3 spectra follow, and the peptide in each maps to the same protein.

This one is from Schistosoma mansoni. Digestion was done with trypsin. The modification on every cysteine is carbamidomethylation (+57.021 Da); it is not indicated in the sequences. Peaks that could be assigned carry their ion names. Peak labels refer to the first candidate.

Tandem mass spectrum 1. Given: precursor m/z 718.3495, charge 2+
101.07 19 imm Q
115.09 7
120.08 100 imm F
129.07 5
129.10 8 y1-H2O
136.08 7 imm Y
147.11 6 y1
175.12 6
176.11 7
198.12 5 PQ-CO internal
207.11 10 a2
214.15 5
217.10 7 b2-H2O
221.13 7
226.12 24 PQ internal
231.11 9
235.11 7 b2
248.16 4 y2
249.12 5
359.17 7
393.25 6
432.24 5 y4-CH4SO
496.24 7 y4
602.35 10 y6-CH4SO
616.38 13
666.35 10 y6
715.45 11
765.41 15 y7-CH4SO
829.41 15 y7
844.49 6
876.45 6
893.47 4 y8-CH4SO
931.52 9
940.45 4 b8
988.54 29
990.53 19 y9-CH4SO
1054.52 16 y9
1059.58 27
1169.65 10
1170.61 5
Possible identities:
  FSFPQYGLTM(+15.99)TK	high, 99%

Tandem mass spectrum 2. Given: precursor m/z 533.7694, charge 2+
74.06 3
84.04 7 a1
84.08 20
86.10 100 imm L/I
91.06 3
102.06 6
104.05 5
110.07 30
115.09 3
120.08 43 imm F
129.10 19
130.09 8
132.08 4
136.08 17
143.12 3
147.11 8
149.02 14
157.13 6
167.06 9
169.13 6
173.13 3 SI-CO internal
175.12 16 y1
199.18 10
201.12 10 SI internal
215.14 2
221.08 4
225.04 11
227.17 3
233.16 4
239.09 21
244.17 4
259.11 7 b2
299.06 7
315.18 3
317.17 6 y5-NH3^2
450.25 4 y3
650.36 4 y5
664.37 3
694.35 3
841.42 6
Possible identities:
  (-17.03)-QFSASIFQR	high, 99%

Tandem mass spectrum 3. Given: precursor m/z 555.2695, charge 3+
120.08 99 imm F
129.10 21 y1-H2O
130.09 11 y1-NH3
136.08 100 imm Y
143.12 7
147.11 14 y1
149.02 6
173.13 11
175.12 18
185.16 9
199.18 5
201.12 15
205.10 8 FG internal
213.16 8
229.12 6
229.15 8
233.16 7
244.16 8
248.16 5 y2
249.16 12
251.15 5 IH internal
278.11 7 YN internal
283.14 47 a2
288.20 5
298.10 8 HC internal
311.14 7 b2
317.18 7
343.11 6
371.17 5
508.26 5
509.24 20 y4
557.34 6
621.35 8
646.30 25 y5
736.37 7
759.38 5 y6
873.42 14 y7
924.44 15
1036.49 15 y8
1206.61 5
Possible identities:
  FYFGLYNIHCTTK	high, 99%

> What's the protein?
Voltage-dependent anion-selective channel protein 1 (G4VN15).

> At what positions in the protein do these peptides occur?
FYFGLYNIHCTTK (21-33), FSFPQYGLTMTK (60-71), QFSASIFQR (188-196).

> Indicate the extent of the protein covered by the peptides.
34 of 280 residues (12%).